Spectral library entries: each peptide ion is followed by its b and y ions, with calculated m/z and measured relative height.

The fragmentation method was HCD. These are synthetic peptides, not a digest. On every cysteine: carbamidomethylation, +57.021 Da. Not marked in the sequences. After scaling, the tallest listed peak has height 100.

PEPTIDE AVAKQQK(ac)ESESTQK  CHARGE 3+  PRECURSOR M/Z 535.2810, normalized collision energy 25
147.1128;1 "y1",
171.1128;17 "b2",
242.1499;1 "b3",
398.7374;5 "b7^2",
463.2511;6 "y4",
489.7405;2 "y8^2",
592.2937;2 "y5",
617.7991;1 "y10^2",
626.3621;3 "b6",
679.3257;11 "y6",
681.8466;8 "y11^2",
717.3652;100 "y12^2",
766.8994;3 "y13^2",
808.3683;8 "y7",
978.4738;1 "y8"

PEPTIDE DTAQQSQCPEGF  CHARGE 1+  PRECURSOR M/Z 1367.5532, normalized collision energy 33
166.0863;6 "y1",
217.0819;13 "b2",
288.1190;8 "b3",
416.1776;37 "b4",
449.2031;100 "y4",
544.2361;38 "b5",
609.2337;77 "y5",
631.2682;23 "b6",
759.3268;12 "b7",
919.3574;24 "b8"

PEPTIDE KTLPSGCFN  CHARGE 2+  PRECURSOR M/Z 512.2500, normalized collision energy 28
133.0608;100 "y1",
230.1499;5 "b2",
280.1292;41 "y2",
343.2340;62 "b3",
527.3188;6 "b5",
584.3402;6 "b6",
681.2661;91 "y6",
744.3709;53 "b7",
891.4393;44 "b8"

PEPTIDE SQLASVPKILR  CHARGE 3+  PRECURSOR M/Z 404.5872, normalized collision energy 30
175.1190;5 "y1",
216.0979;27 "b2",
265.1947;1 "y4^2",
288.2030;4 "y2",
313.7210;43 "y5^2",
329.1819;2 "b3",
363.2552;5 "y6^2",
401.2871;12 "y3",
406.7713;8 "y7^2",
442.2898;21 "y8^2",
498.8318;15 "y9^2",
529.3820;10 "y4",
626.4348;100 "y5",
725.5032;5 "y6",
812.5353;23 "y7",
883.5724;8 "y8"

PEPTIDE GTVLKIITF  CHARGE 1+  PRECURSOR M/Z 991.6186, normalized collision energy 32
258.1448;32 "b3",
267.1339;4 "y2",
371.2289;46 "b4",
499.3239;13 "b5",
612.4079;100 "b6",
621.3970;5 "y5",
725.4920;32 "b7",
734.4811;4 "y6",
826.5397;7 "b8"

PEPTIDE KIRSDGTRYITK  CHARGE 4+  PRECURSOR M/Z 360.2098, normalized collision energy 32
147.1128;73 "y1",
248.1605;51 "y2",
305.5104;10 "b8^3",
359.8648;18 "b9^3",
379.7114;31 "b7^2",
399.5509;14 "y10^3",
419.7427;31 "y7^2",
431.2421;16 "b11^3",
437.2456;100 "y11^3",
457.7620;26 "b8^2",
520.7722;8 "y9^2",
524.3079;6 "y4",
539.2936;12 "b9^2",
600.3464;6 "b5"

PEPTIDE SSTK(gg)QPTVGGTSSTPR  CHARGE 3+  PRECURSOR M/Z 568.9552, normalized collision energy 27
175.0713;9 "b2",
272.1717;5 "y2",
324.6692;2 "y6^2",
373.2194;3 "y3",
422.7116;9 "b7^2",
431.2249;5 "y9^2",
460.2514;20 "y4",
472.2458;10 "b8^2",
500.7565;2 "b9^2",
518.2569;5 "b4",
529.2673;2 "b10^2",
530.2751;23 "y11^2",
547.2834;28 "y5",
579.7911;1 "b11^2",
594.3044;1 "y12^2",
646.3155;23 "b5",
648.3311;10 "y6",
705.3526;24 "y7",
715.3734;9 "y13^2",
743.3682;1 "b6",
762.3741;100 "y8",
765.8972;6 "y14^2",
844.4159;13 "b7",
861.4424;30 "y9",
943.4843;6 "b8",
962.4902;4 "y10",
1000.5058;2 "b9",
1057.5272;1 "b10",
1059.5430;9 "y11",
1187.6014;2 "y12"

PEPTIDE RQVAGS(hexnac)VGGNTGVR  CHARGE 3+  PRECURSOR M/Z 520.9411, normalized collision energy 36
175.1190;77 "y1",
228.1399;2 "b4^2",
274.1874;3 "y2",
285.1670;11 "b2",
331.2088;13 "y3",
384.2354;19 "b3",
432.2565;11 "y4",
455.2725;17 "b4",
512.2939;20 "b5",
525.2647;3 "y9^2",
546.2994;10 "y5",
603.3209;16 "y6",
644.3180;4 "b12^2",
660.3423;100 "y7",
759.4108;17 "y8"

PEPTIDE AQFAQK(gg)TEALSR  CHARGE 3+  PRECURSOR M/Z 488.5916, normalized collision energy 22
200.1030;32 "b2",
262.1510;6 "y2",
338.6848;3 "y6^2",
347.1714;8 "b3",
375.2350;8 "y3",
394.7061;3 "b6^2",
418.2085;3 "b4",
445.2299;2 "b7^2",
446.2722;21 "y4",
459.7538;9 "y7^2",
509.7513;3 "b8^2",
523.7831;9 "y8^2",
545.2698;2 "b9^2",
546.2671;4 "b5",
559.3016;19 "y9^2",
575.3148;19 "y5",
632.8359;100 "y10^2",
676.3624;18 "y6",
696.8651;1 "y11^2",
788.4050;2 "b6",
918.5003;4 "y7"

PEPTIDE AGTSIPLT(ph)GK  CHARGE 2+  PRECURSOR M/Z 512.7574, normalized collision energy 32
129.0659;6 "b2",
147.1128;7 "y1",
204.1343;6 "y2",
230.1135;10 "b3",
298.1462;4 "y5^2",
317.1456;6 "b4",
354.6882;2 "y6^2",
385.1483;2 "y3",
430.2296;2 "b5",
498.2323;2 "y4",
595.2851;100 "y5",
708.3691;12 "y6",
795.4012;14 "y7",
896.4489;2 "y8",
953.4703;2 "y9"

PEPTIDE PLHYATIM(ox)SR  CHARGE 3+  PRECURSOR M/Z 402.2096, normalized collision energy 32
174.6051;3 "b3^2",
175.1190;24 "y1",
211.1441;4 "b2",
256.1368;18 "b4^2",
261.6389;5 "y4^2",
262.1510;38 "y2",
291.6554;15 "b5^2",
312.1627;1 "y5^2",
342.1792;5 "b6^2",
348.2030;100 "b3",
409.1864;87 "y3",
497.7424;4 "y8^2",
511.2664;25 "b4",
522.2704;32 "y4",
582.3035;20 "b5",
623.3181;29 "y5",
683.3511;14 "b6",
694.3552;10 "y6",
857.4186;7 "y7"

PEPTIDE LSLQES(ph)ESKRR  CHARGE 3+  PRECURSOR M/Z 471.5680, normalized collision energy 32
175.1190;53 "y1",
201.1234;92 "b2",
273.6772;14 "y4^2",
331.2201;9 "y2",
338.1985;18 "y5^2",
421.6976;9 "y6^2",
459.3150;4 "y3",
486.2189;8 "y7^2",
541.7419;53 "b9^2",
546.3470;17 "y4",
571.3086;7 "b5",
606.7903;85 "y9^2",
650.3063;100 "y10^2",
675.3896;11 "y5",
842.3880;6 "y6"

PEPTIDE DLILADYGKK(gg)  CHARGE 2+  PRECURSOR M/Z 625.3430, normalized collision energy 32
229.1183;100 "b2",
261.1557;13 "y1",
342.2024;68 "b3",
389.2507;17 "y2",
446.2722;34 "y3",
454.7455;2 "y7^2",
455.2864;10 "b4",
511.2875;2 "y8^2",
526.3235;2 "b5",
609.3355;49 "y4",
724.3624;47 "y5",
795.3995;99 "y6",
908.4836;94 "y7",
1021.5677;13 "y8"